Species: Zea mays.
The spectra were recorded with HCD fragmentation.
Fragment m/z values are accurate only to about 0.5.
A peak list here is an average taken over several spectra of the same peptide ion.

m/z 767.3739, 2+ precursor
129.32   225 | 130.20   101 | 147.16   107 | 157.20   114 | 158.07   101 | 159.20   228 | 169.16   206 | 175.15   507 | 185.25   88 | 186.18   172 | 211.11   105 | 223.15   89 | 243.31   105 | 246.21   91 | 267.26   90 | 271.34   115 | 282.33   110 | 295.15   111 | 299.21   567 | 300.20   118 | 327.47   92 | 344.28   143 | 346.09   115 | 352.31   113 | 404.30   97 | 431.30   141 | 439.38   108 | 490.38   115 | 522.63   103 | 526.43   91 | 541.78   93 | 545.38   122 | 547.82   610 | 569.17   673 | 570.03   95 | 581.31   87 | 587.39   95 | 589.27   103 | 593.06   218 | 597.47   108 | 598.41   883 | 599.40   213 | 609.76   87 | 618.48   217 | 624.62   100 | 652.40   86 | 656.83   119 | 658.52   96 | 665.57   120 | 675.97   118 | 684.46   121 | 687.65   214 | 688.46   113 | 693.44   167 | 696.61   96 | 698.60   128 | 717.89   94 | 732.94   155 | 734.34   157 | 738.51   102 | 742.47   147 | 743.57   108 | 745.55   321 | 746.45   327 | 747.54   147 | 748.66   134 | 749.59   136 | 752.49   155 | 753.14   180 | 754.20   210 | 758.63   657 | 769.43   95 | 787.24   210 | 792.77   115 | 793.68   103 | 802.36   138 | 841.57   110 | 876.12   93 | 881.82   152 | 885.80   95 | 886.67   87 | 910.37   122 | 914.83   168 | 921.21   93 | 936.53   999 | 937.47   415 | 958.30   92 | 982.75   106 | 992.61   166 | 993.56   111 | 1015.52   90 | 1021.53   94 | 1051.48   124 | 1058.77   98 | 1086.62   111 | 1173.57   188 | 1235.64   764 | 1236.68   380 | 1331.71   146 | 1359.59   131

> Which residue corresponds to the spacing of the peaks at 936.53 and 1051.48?
That is a gap of 114.95, so it matches aspartate (D) (residue mass 115.03).

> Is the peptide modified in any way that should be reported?
No modification to report.

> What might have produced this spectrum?
1. AARPSDGSVSSASWR, very strong, 99%

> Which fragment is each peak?
y(1)-H2O 157.20, immonium W 159.20, y(1) 175.15, b(3) 299.21, y(3)-NH3 or y(8)-H2O²⁺ 431.30, y(10)²⁺ 526.43, b(6)-NH3 581.31, b(6) 598.41, b(6) M+1 599.40, y(12)²⁺ 618.48, y(6) 693.44, y(13)²⁺ 696.61, b(8) 742.47, parent-H2O²⁺ 758.63, y(9) 936.53, y(9) M+1 937.47, b(11) 1015.52, y(10) 1051.48, b(12) 1086.62, b(13) 1173.57, y(12) 1235.64, y(12) M+1 1236.68, b(14) 1359.59